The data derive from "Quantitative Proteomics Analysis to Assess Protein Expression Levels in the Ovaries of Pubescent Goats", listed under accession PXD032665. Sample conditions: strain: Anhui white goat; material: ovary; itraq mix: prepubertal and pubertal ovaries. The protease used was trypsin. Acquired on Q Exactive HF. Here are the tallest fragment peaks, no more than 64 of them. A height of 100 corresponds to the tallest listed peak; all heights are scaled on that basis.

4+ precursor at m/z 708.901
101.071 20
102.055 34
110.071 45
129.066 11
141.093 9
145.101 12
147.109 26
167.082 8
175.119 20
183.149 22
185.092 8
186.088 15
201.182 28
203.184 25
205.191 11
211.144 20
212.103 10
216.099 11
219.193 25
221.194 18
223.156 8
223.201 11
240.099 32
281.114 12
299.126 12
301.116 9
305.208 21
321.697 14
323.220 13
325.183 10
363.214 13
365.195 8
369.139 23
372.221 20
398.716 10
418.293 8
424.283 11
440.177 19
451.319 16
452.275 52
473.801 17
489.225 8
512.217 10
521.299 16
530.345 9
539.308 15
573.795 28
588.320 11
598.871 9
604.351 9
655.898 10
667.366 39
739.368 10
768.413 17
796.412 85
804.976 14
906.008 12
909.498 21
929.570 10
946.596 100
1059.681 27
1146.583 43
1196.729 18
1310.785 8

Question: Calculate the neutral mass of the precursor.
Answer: 2831.575 Da. Working: subtract the proton mass 1.00728 from the m/z, then multiply by 4.

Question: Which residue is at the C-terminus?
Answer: Arginine [R].

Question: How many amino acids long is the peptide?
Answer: Peptide length = 19 residues.

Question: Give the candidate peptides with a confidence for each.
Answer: (+304.21)-FSQELLSN(+0.98)GQLNHLPLK(+304.21)ER
Assignment confidence: 95%

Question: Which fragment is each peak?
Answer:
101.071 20 immonium Q
102.055 34 immonium E
110.071 45 immonium H
129.066 11 n/a
141.093 9 n/a
145.101 12 n/a
147.109 26 n/a
167.082 8 n/a
175.119 20 y1
183.149 22 internal LP-CO
185.092 8 n/a
186.088 15 internal GQ
201.182 28 n/a
203.184 25 n/a
205.191 11 n/a
211.144 20 internal LP
212.103 10 n/a
216.099 11 internal SQ
219.193 25 n/a
221.194 18 n/a
223.156 8 n/a
223.201 11 n/a
240.099 32 n/a
281.114 12 n/a
299.126 12 n/a
301.116 9 internal N(+0.98)GQ
305.208 21 n/a
321.697 14 n/a
323.220 13 n/a
325.183 10 n/a
363.214 13 n/a
365.195 8 internal LNH
369.139 23 n/a
372.221 20 n/a
398.716 10 n/a
418.293 8 n/a
424.283 11 a1
440.177 19 n/a
451.319 16 n/a
452.275 52 b1
473.801 17 y5^2
489.225 8 n/a
512.217 10 n/a
521.299 16 b2-H2O
530.345 9 y6^2
539.308 15 b2
573.795 28 n/a
588.320 11 n/a
598.871 9 y7^2
604.351 9 y13^3
655.898 10 y8^2
667.366 39 b3
739.368 10 n/a
768.413 17 a4
796.412 85 b4
804.976 14 y11^2
906.008 12 y13^2
909.498 21 b5
929.570 10 y5-NH3
946.596 100 y5
1059.681 27 y6
1146.583 43 n/a
1196.729 18 y7
1310.785 8 y8

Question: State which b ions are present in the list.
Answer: b1, b2, b3, b4 and b5.